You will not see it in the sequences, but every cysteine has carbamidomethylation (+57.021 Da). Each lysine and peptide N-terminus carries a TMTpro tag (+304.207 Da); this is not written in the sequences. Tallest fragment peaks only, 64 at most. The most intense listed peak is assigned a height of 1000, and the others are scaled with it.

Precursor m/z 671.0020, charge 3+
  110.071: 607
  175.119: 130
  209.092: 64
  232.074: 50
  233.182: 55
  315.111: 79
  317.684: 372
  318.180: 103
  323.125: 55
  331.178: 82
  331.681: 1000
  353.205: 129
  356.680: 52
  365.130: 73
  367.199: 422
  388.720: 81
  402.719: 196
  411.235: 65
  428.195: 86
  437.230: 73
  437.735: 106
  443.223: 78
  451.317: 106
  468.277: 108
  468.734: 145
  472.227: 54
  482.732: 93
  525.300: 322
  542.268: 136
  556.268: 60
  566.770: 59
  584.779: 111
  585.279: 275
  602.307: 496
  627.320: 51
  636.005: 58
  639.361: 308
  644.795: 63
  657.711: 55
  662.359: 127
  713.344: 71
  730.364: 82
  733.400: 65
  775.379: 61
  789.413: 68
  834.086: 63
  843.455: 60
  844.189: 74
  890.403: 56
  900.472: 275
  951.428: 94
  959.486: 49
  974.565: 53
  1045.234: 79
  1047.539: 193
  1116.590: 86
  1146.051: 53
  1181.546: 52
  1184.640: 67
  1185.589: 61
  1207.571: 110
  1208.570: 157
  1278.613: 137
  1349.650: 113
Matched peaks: immonium H 110.071, y1 175.119, internal-AC 232.074, internal-PGC 315.111, internal-FGL 318.180, b3++ 331.681, b4++ 367.199, b5++ 402.719, internal-PGCL 428.195, b1 468.277, b6++ 482.732, b2 525.300, b7++ 556.268, b8++ 584.779, y5-NH3 585.279, y5 602.307, b3 662.359, y6-NH3 713.344, y6 730.364, b4 733.400, y7 843.455, y8 900.472, y9 1047.539, y10 1207.571, y10 isotope 1208.570, y11 1278.613, y12 1349.650
Best candidate: YGHAACFGLQPGCLR (confidence 0.99)
Error: -2.3 ppm | Protein match: Thimet oligopeptidase (THOP1, P52888) | Location: 422-436 | Organism: Homo sapiens | Order not shown by the fragments: P11-L14

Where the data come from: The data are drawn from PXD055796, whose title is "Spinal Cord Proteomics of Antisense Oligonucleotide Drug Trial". Origin (species): Homo sapiens. Sample conditions: run type: fraction series; material: spinal cord tissue; extract: high-pH reversed-phase peptide fraction; fraction: 05. Digest: trypsin. Fragment spectra were generated by HCD and measured on Orbitrap Astral.